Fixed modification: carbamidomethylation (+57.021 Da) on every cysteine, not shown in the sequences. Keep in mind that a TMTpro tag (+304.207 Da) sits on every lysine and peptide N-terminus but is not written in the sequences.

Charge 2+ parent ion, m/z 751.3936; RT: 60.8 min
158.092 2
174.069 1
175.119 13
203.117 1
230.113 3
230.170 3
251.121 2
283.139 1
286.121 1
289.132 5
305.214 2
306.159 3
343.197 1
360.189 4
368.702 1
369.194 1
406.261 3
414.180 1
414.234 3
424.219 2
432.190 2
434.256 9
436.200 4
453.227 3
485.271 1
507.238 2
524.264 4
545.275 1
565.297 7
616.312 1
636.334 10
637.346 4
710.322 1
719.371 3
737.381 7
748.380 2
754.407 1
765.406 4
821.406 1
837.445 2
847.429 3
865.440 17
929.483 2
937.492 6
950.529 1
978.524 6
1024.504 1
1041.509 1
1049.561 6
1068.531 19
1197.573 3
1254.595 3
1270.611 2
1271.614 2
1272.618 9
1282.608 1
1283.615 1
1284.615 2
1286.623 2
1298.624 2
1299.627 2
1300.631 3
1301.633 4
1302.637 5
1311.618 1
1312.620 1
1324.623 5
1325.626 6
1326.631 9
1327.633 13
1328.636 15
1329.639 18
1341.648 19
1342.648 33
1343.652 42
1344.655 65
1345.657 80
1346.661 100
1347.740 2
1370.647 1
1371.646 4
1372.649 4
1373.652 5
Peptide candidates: {"EMATQLAFMR": "99%"}
Monoisotopic mass: 1500.7753 Da; Share of listed intensity explained: 23%; Organism: Homo sapiens; Neutral mass: 1500.773 Da; Residues whose order the peaks leave open: none
Fragment ions:
m/z 175.119: y1 +R
m/z 306.159: y2 +M
m/z 453.227: y3 +F
m/z 524.264: y4 +A
m/z 637.346: y5 +L
m/z 765.406: y6 +Q
m/z 937.492: y8 +AT
m/z 1068.531: y9 +M
m/z 434.256: b1 +E
m/z 565.297: b2 +M
m/z 636.334: b3 +A
m/z 737.381: b4 +T
m/z 865.440: b5 +Q
m/z 978.524: b6 +L
m/z 1049.561: b7 +A
m/z 158.092: y1-NH3
m/z 289.132: y2-NH3
m/z 436.200: y3-NH3
m/z 507.238: y4-NH3
m/z 748.380: y6-NH3
m/z 719.371: b4-H2O
m/z 847.429: b5-H2O
m/z 406.261: a1
m/z 837.445: a5
m/z 950.529: a6
m/z 343.197: internal-TQL
m/z 414.234: internal-ATQL
m/z 432.190: internal-MATQ
m/z 305.214: intact tag

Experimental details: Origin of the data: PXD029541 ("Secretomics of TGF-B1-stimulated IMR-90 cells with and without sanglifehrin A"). organism=Homo sapiens. The sample: strain: IMR-90; material: lung fibroblast culture supernatant (secretome); method: TMT multiplexed, Orbitrap Fusion Lumos; extract: tryptic peptides. The sample was digested using trypsin.